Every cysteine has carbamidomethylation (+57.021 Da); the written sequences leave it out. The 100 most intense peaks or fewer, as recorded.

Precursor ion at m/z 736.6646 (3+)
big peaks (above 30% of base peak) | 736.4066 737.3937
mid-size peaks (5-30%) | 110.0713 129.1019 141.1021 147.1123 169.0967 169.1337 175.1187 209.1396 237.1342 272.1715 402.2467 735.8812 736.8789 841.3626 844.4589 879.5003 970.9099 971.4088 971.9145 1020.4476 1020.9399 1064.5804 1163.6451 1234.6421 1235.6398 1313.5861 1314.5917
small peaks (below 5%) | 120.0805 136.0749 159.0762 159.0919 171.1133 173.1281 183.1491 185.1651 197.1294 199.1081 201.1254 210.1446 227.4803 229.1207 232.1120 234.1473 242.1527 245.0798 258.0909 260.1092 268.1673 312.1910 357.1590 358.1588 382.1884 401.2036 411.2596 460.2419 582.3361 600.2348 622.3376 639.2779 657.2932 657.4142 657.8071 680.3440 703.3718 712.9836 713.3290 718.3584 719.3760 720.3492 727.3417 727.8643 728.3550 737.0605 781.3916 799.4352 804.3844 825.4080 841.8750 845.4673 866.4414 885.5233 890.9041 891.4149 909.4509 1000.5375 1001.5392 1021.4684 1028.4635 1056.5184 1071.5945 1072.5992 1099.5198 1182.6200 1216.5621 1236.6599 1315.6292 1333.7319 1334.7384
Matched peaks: imm H 110.0713, imm F 120.0805, imm Y 136.0749, a(2) 141.1021, b(2) 169.0967, y(1) 175.1187, b(3) 268.1673, internal-PVC 357.1590, y(7)-H2O^2+ 382.1884, y(4) 402.2467, y(11)^2+ 657.2932, y(6) 680.3440, y(18)^3+ 712.9836, y(7) 781.3916, y(14)^2+ 841.3626, y(15)^2+ 890.9041, y(8)-H2O 891.4149, y(8) 909.4509, y(16)^2+ 970.9099, y(16)^2+ isotope 971.4088, y(16)^2+ 2nd isotope 971.9145, y(17)^2+ 1020.4476, y(9) 1056.5184, y(10) 1216.5621, y(11) 1313.5861, y(11) isotope 1314.5917
Leading candidate: APVCVACHPCFQTYDGGLR (99%)
Mods: only the fixed ones | Formula: C94H142N28O28S3 | Precursor error: +0.4 ppm | Intensity explained: 26% | Bonds covered: 13 of 18 | Source protein: Laminin subunit beta 3 (LAMB3, F1MMK1) | Position in protein: 575-593 | Order not fixed by the main ion series: A6-H8, Y14-D15, G16-L18

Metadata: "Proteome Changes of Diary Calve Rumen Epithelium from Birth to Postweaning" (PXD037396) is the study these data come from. In terms of species, the sample is from Bos taurus. Experimental condition: strain: Holstein; material: rumen epithelium. Peptides were produced with trypsin as the protease. Precursors were fragmented using HCD; instrument: Q Exactive HF.